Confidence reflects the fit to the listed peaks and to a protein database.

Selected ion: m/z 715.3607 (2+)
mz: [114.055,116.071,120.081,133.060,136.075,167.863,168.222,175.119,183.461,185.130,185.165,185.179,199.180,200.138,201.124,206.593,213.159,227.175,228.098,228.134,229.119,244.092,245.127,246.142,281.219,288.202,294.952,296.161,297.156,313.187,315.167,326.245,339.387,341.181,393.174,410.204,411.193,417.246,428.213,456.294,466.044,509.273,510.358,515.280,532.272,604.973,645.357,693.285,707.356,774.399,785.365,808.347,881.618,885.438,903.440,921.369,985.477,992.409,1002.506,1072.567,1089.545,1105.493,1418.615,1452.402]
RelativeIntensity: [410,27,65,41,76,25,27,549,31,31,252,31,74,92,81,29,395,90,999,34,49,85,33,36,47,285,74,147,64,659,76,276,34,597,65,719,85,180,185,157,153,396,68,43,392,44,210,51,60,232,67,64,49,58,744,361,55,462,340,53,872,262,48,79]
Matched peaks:
- 175.12: y1 +R
- 288.20: y2 +I
- 417.25: y3 +E
- 532.27: y4 +D
- 645.36: y5 +L
- 774.40: y6 +E
- 903.44: y7 +E
- 1002.51: y8 +V
- 1089.55: y9 +S
- 114.06: b1 +(ac)-A
- 228.10: b2 +N
- 341.18: b3 +I
- 428.21: b4 +S
- 785.37: b7 +VEE
- 885.44: y7-H2O
- 985.48: y8-NH3
- 410.20: b4-H2O
- 509.27: b5-H2O
- 313.19: a3
- 200.14: int NI-CO
- 201.12: int IS
- 228.13: int NI
- 229.12: int VE
- 297.16: int NIS-H2O
- 315.17: int NIS
Candidate: (ac)-ANISVEELDEIR (almost certain, 99%)
Calculated mass: 1428.7096 Da
Precursor mass error: -2.0 ppm
Taxon: Homo sapiens
Measured neutral mass: 1428.707 Da
Order not shown by the fragments: none

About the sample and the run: Organism(s): Homo sapiens. The data were collected using HCD fragmentation.